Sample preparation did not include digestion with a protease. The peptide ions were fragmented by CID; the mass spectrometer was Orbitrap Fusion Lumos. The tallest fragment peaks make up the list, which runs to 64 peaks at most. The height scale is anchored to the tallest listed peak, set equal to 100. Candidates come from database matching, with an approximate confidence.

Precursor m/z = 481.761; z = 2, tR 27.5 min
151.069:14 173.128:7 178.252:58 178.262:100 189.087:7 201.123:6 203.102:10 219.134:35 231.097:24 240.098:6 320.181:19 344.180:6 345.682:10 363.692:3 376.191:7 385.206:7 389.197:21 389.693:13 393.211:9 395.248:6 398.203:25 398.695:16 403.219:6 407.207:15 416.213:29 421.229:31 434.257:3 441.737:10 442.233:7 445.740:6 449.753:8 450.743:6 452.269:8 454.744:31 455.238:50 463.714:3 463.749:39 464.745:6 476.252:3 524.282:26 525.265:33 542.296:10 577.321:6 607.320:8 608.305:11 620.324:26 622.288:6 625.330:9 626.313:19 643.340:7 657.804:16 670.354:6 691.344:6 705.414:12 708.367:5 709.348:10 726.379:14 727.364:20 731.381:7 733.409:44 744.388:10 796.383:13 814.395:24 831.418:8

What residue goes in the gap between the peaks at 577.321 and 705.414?
Gap of 128.093 observed, consistent with residue mass 128.095 for lysine (K).

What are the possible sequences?
QEKGVTTSL (confident)

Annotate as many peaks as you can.
201.123 = y2-H2O | 219.134 = y2 | 240.098 = b2-H2O | 320.181 = y3 | 363.692 = b7-H2O++ | 403.219 = y4-H2O | 407.207 = b8-H2O++ | 416.213 = b8++ | 421.229 = y4 | 524.282 = b5-H2O | 525.265 = b5-NH3 | 542.296 = b5 | 577.321 = y6 | 625.330 = b6-H2O | 626.313 = b6-NH3 | 643.340 = b6 | 705.414 = y7 | 726.379 = b7-H2O | 727.364 = b7-NH3 | 744.388 = b7 | 814.395 = b8-NH3 | 831.418 = b8

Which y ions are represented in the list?
y2, y3, y4, y6 and y7.